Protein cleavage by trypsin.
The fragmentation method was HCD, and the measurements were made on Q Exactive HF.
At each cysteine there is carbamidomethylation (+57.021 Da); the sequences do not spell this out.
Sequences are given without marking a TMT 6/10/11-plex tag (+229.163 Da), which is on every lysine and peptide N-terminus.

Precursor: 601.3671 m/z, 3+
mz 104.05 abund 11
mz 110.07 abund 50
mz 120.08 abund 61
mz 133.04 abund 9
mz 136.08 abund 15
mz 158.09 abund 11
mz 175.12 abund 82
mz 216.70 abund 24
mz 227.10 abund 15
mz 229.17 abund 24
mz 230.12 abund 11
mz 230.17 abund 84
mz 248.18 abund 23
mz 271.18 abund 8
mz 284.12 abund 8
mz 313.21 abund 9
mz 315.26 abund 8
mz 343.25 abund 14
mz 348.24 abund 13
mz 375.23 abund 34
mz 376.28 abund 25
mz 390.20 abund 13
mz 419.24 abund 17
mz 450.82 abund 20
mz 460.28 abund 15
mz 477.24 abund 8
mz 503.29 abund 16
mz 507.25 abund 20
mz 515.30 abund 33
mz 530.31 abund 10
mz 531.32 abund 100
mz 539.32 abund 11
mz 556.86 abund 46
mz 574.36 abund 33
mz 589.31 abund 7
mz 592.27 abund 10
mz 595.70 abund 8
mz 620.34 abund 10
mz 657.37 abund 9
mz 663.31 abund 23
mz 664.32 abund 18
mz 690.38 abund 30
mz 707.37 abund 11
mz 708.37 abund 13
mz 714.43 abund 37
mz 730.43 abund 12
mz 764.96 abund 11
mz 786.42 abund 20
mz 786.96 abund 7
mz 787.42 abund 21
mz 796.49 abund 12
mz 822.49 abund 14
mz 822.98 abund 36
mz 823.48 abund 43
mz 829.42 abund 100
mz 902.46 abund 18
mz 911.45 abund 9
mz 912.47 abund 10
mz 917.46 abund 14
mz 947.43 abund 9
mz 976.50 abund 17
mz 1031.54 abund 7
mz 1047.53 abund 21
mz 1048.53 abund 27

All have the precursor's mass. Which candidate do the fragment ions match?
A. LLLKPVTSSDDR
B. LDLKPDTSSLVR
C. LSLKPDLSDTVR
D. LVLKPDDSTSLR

Candidate C: LSLKPDLSDTVR. The counts of b and y ions that match are 3 for A, 4 for B, 10 for C and 5 for D.

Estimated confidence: 99%
Peak annotations:
- 158.09: y(1)-NH3
- 175.12: y(1)
- 230.17: cleaved tag
- 315.26: a(1)
- 343.25: b(1)
- 375.23: y(3)
- 450.82: b(4)++
- 556.86: b(6)++
- 595.70: precursor-NH3+++
- 690.38: y(6)
- 714.43: b(9)++
- 730.43: y(11)++
- 764.96: b(10)++
- 902.46: y(8)